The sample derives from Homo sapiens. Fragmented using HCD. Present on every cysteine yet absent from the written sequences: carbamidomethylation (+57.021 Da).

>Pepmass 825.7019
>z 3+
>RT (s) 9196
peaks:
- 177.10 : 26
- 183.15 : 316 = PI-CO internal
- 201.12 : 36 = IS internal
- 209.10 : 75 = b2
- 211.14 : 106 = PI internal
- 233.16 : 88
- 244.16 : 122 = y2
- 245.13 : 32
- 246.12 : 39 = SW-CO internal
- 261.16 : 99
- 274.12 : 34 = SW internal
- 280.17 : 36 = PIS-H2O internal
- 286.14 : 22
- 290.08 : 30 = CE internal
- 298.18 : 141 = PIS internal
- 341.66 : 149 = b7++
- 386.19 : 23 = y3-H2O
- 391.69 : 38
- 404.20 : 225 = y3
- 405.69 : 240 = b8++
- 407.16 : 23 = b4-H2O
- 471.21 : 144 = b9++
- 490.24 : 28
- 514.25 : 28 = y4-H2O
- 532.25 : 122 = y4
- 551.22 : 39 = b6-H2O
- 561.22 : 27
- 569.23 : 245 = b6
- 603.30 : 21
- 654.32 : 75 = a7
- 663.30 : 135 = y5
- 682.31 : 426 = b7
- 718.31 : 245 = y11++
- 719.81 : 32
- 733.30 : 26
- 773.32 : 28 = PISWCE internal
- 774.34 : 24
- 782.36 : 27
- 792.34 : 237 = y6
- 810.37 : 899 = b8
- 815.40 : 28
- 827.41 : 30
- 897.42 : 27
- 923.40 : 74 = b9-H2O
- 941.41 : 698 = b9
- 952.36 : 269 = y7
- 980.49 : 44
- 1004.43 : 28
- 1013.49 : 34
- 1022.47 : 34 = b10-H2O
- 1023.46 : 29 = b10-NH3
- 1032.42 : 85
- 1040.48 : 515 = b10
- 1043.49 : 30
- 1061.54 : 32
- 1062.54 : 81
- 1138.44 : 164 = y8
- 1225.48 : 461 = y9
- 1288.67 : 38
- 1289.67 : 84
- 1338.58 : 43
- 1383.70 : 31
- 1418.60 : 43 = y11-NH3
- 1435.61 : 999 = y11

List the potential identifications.
AHSESGIQMVPISWCEMQCPK (very high, 99%)

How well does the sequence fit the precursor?
Computed m/z 825.7023, giving -0.5 ppm error.

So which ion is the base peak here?
Peak at m/z 1435.61, assigned y11: the last 11 residues (PISWCEMQCPK), charge 1+.